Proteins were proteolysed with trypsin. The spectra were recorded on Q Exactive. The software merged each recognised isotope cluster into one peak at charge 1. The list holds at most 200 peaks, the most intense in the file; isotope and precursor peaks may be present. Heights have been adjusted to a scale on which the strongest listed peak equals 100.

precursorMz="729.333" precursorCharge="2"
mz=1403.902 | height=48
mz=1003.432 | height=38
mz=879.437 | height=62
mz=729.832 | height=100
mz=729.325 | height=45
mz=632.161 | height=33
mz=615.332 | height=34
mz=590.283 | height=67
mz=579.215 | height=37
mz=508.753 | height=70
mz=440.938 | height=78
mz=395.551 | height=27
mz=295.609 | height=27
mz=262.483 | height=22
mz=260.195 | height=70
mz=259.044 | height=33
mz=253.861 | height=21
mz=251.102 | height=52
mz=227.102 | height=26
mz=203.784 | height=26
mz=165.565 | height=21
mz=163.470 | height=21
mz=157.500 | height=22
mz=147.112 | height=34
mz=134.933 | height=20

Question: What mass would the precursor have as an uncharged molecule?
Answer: The expression (m/z − 1.00728) × 2 evaluates to 1456.651 Da.

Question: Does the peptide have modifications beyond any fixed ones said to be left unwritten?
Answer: No.

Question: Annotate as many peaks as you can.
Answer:
147.11 y1+ +K
260.20 y2+ +I
615.33 y5+ +PEE
879.44 y7+ +YT
508.75 y8++ +H
590.28 y9++ +Y
579.22 b4+
251.10 a2+
729.33 parent++
227.10 internal PE

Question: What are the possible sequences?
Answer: DYYHYTPEEIK
Confidence: near certain, 99%

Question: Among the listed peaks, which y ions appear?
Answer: y1, y2, y5, y7, y8 and y9.

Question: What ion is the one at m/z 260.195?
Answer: For m/z 260.195, the assignment is y2+: the last 2 residues (IK), charge 1+.

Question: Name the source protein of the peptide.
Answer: Fructokinase-like 1, chloroplastic (FLN1, Q9M394), residues 345 to 355; number of other genes with the same peptide: 2.

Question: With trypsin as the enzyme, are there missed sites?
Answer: No missed sites.